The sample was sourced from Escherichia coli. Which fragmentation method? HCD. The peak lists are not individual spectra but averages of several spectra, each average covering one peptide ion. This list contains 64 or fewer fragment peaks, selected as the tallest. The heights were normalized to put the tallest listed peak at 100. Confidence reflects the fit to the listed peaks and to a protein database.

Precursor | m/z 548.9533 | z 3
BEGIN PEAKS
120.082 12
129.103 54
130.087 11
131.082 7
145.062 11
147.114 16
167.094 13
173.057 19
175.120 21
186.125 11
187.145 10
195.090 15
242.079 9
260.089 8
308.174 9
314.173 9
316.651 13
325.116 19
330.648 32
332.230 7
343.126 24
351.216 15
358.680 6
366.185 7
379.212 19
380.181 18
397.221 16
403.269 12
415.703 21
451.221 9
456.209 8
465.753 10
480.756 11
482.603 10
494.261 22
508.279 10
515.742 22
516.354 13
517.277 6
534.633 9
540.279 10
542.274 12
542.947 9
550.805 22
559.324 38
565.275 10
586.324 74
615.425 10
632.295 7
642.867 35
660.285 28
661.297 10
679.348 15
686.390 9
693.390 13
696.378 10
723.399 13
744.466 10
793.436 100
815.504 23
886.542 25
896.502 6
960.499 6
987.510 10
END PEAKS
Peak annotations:
175.12	y1 +R
559.32	y5
696.38	y6 +H
793.44	y7 +P
397.22	y7++
465.75	y8++ +H
987.51	y9 +G
494.26	y9++
550.81	y10++ +I
586.32	y11++ +A
642.87	y12++ +I
693.39	y13++ +T
173.06	b2 +N(deam)G
260.09	b3 +S
679.35	y6-NH3
242.08	b3-H2O
343.13	b4-H2O
456.21	b5-H2O
145.06	a2
542.95	parent-H2O+++
167.09	int. GH-CO
195.09	int. GH
308.17	int. IGH
379.21	int. AIGH
Top hit: N(deam)GSTIAIGHPHPSTVR
How sure: 99%
Mods: deamidation on N1 | Monoisotopic mass: 1643.8380 Da | Matched intensity: 49% | Backbone bonds with an ion: 11 of 15 | Order not shown by the fragments: N1-G2, P12-V15